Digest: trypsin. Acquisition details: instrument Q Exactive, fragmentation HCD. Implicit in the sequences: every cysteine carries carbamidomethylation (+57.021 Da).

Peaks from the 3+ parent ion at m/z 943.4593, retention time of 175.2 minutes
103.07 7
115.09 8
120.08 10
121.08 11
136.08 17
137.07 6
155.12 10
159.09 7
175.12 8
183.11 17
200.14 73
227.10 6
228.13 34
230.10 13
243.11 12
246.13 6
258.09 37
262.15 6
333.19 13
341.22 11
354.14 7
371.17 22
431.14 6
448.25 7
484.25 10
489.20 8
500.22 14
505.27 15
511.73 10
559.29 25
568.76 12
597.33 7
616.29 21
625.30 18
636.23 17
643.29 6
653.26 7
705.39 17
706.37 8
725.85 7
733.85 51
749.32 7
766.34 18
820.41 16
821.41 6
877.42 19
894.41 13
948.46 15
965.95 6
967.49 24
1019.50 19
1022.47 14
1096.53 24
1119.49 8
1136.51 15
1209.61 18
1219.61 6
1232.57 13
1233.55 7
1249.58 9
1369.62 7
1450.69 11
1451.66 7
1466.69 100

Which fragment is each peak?
175.12: y_1 +R
262.15: y_2 +S
448.25: y_4 +SV
505.27: y_5 +G
705.39: y_7 +TV
820.41: y_8 +D
967.49: y_9 +F
484.25: y_9²⁺
1096.53: y_10 +E
1209.61: y_11 +I
1466.69: y_13 +PC
733.85: y_13²⁺
228.13: b_2 +QV
653.26: b_5 +DYM[Oxidation]
766.34: b_6 +I
894.41: b_7 +Q
1022.47: b_8 +Q
1136.51: b_9 +N
1249.58: b_10 +L
489.20: b_4-NH3
636.23: b_5-NH3
749.32: b_6-NH3
1119.49: b_9-NH3
1232.57: b_10-NH3
200.14: a_2
230.10: int PC-CO
243.11: int QN
258.09: int PC
341.22: int NLI
371.17: int IPC
500.22: int PCIE
120.08: immonium F
136.08: immonium Y

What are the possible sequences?
- QVDYM[Oxidation]IQQNLIPCIEFDTVGSVSR - 0.99

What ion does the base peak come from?
For m/z 1466.69, the assignment is y_13: the last 13 residues (PCIEFDTVGSVSR), charge 1+.

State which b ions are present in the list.
b2, b5, b6, b7, b8, b9 and b10.